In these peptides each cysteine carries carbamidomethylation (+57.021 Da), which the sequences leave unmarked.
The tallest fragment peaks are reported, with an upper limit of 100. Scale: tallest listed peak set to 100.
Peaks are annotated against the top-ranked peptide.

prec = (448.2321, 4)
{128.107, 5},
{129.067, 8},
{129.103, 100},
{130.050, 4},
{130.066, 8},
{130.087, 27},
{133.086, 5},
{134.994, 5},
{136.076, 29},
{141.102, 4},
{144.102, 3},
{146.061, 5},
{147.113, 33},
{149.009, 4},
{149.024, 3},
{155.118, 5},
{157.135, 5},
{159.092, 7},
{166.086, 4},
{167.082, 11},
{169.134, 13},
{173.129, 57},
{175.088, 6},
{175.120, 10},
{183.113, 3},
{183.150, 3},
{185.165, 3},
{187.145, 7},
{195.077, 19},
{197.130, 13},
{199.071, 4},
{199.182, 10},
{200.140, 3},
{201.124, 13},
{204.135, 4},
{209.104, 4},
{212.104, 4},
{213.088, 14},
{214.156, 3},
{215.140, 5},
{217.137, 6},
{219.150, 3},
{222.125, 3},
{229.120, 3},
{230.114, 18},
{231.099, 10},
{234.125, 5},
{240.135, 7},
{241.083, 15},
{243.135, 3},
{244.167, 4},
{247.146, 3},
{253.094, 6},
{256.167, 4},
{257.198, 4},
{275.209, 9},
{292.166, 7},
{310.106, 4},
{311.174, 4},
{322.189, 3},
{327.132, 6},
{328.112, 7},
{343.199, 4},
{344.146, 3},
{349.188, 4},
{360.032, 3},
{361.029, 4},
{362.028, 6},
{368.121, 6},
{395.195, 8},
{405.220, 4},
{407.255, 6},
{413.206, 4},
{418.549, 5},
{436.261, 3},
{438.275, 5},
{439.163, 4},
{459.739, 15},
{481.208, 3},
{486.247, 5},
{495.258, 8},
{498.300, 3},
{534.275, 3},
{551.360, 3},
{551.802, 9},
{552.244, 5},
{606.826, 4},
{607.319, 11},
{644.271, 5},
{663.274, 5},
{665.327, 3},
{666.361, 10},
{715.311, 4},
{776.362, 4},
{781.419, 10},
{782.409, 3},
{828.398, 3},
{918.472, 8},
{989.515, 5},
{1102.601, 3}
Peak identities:
129.103	y1-H2O
130.087	y1-NH3
136.076	imm(Y)
147.113	y1
231.099	a2
241.083	b2-H2O
257.198	y2-H2O
275.209	y2
322.189	int(LAH)
328.112	b3-H2O
343.199	int(ITQ)
344.146	int(DDL)
368.121	int(HDD)
438.275	y3
439.163	int(AHDD)
459.739	y7++
481.208	int(HDDL)
486.247	y8-H2O++
495.258	y8++
551.360	y4
551.802	y9++
606.826	y10-H2O++
607.319	y10-NH3++
666.361	y11++
781.419	y6
918.472	y7
989.515	y8
1102.601	y9
Best hit: EESITQLAHDDLYKK - secure
Chemical formula: C78H124N20O28
Explained intensity: 44%
Bond coverage: 9 of 14
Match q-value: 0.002
Organism: Kuenenia stuttgartiensis
Peptide ends: one end was not made by the enzyme

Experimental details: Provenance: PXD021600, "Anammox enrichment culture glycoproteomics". The study covers Candidatus Kuenenia stuttgartensis and Candidatus Brocadia sapporoensis. Recorded for this sample: material: enrichment culture biomass. Cleaved with trypsin. The measurements used Q Exactive as the mass spectrometer and HCD for fragmentation.